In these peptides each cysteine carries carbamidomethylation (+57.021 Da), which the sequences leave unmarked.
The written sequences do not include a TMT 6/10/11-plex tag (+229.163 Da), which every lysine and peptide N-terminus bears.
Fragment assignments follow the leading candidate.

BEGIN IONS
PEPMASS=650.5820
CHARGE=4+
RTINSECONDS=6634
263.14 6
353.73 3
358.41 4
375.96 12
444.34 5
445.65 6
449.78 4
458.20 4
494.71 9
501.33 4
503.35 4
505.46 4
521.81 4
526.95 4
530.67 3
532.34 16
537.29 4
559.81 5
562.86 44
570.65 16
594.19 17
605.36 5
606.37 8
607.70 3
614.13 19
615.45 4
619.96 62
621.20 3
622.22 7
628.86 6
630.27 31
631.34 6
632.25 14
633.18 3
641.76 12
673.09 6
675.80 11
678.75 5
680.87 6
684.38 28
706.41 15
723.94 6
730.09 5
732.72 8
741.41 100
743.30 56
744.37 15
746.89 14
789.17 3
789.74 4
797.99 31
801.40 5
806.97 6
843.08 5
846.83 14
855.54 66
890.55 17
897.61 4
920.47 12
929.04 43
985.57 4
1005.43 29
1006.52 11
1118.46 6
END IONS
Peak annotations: 444.34 b2, 458.20 y4-18, 494.71 y12^3, 532.34 y13^3, 562.86 y9^2, 570.65 y14^3, 619.96 y10^2 or y15^3, 630.27 b3, 631.34 b3 isotope, 675.80 y11-17^2 or y11-18^2, 680.87 b9^2, 684.38 y11^2, 732.72 y12-17^2 or y12-18^2, 741.41 y12^2, 743.30 b4, 744.37 b4 isotope, 797.99 y13^2, 846.83 y14-17^2 or y14-18^2, 855.54 y14^2, 890.55 b5, 929.04 y15^2, 1005.43 b6, 1006.52 b6 isotope, 1118.46 b7
Hits:
1. TLWLFDINQDPEERHDVSR	very high, 99%
Modifications: only the fixed ones
Molecular formula: C112[13C]4H176N31[15N]O36
Theoretical neutral mass: 2598.3030 Da
Share of listed intensity explained: 71%
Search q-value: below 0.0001

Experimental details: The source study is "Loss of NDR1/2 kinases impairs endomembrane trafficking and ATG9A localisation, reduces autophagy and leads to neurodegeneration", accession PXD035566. Material from Mus musculus was analysed. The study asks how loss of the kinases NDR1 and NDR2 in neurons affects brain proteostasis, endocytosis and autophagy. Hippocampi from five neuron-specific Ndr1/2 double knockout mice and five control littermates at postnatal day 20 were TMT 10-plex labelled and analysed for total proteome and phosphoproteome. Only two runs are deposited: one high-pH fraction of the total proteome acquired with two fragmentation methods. Sample details: strain: C57BL/6J background; material: hippocampus; time: postnatal day 20; extract: total proteome (phospho-enrichment flow-through), high-pH reversed-phase fraction; tmt mix: 5 control and 5 Ndr1/2 double knockout hippocampi; fraction: high-pH fraction 4. Proteolysis was carried out with trypsin. Tandem mass spectra were obtained on Orbitrap Eclipse by means of CID fragmentation. Fragment tolerance: 0.5 m/z.